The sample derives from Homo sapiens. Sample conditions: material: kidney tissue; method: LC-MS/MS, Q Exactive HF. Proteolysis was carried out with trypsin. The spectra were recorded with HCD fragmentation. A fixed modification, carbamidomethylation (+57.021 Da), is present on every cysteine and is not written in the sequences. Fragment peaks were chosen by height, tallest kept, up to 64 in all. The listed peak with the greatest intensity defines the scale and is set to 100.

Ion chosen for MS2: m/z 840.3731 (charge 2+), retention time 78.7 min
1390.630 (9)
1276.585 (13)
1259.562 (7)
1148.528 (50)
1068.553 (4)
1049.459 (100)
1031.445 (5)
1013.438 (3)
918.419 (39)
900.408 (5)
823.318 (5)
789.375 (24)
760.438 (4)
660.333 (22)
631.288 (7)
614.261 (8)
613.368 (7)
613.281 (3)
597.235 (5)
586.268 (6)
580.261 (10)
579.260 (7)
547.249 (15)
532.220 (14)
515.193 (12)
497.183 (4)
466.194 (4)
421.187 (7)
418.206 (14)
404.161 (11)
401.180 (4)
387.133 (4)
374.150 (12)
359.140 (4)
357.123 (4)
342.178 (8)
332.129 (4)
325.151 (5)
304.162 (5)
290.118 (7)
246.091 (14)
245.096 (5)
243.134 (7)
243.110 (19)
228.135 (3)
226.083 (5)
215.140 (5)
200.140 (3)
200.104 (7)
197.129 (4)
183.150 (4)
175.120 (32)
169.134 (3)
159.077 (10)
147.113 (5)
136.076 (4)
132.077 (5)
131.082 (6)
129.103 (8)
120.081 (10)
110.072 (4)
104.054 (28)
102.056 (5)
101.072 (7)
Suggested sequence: SAMNQVMEELENER - 0.99
Modified residues: none
Chemical formula: C66H110N20O27S2
Calculated monoisotopic mass: 1678.7291 Da
Precursor error: +1.5 ppm
Intensity explained: 79%
Protein: F-BAR and double SH3 domains protein 2 (FCHSD2, O94868)
Organism: Homo sapiens
Ion assignments:
m/z 101.072: imm Q
m/z 102.056: imm E
m/z 104.054: imm M
m/z 131.082: a2
m/z 159.077: b2
m/z 175.120: y1
m/z 200.140: internal-QV-CO
m/z 215.140: internal-EL-CO
m/z 228.135: internal-QV
m/z 243.110: internal-NQ
m/z 243.134: internal-EL
m/z 246.091: internal-MN
m/z 290.118: b3
m/z 304.162: y2
m/z 342.178: internal-NQV
m/z 374.150: internal-MNQ
m/z 387.133: b4-NH3
m/z 401.180: y3-NH3
m/z 404.161: b4
m/z 418.206: y3
m/z 515.193: b5-NH3
m/z 532.220: b5
m/z 547.249: y4
m/z 613.281: b6-H2O
m/z 614.261: b6-NH3
m/z 631.288: b6
m/z 660.333: y5
m/z 789.375: y6
m/z 900.408: y7-H2O
m/z 918.419: y7
m/z 1031.445: y8-H2O
m/z 1049.459: y8
m/z 1148.528: y9
m/z 1259.562: y10-NH3
m/z 1276.585: y10
m/z 1390.630: y11